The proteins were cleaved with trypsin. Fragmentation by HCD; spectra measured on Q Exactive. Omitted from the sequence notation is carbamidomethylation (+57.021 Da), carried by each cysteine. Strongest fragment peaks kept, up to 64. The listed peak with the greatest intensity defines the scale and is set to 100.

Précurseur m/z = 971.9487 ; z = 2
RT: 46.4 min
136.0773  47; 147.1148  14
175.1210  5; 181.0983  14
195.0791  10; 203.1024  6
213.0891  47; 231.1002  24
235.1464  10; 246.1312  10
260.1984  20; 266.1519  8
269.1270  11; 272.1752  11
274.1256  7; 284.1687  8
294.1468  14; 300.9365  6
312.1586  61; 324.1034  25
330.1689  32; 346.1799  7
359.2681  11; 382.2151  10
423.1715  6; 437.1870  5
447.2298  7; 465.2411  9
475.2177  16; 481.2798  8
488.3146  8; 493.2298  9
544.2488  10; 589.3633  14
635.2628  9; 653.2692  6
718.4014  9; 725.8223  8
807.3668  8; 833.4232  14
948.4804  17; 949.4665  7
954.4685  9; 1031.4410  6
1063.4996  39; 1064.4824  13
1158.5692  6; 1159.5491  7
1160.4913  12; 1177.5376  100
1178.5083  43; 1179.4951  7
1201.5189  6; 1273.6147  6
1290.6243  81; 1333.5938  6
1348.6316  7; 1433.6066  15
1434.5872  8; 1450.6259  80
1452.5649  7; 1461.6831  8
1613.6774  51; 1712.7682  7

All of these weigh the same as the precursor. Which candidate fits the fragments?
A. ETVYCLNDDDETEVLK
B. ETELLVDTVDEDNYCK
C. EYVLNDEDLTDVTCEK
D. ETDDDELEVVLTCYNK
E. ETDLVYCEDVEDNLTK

Best fit: A
How many b and y ions match? 19 for A, 3 for B, 1 for C, 3 for D and 3 for E.

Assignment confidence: high
Labelled peaks: immonium Y (136.0773), y1 (147.1148), a2 (203.1024), b2-H2O (213.0891), b2 (231.1002), int(CL-CO) (246.1312), y2 (260.1984), int(CL) (274.1256), b3-H2O (312.1586), int(YC) (324.1034), b3 (330.1689), y3 (359.2681), int(VYC) (423.1715), int(YCL) (437.1870), a4 (465.2411), b4-H2O (475.2177), y4 (488.3146), b4 (493.2298), y5 (589.3633), b5-H2O (635.2628), b5 (653.2692), y6 (718.4014), y12++ (725.8223), y13++ (807.3668), y7 (833.4232), y9 (1063.4996), y10-NH3 (1160.4913), y10 (1177.5376), y11-NH3 (1273.6147), y11 (1290.6243), y12-NH3 (1433.6066), y12 (1450.6259), y13 (1613.6774), y14 (1712.7682)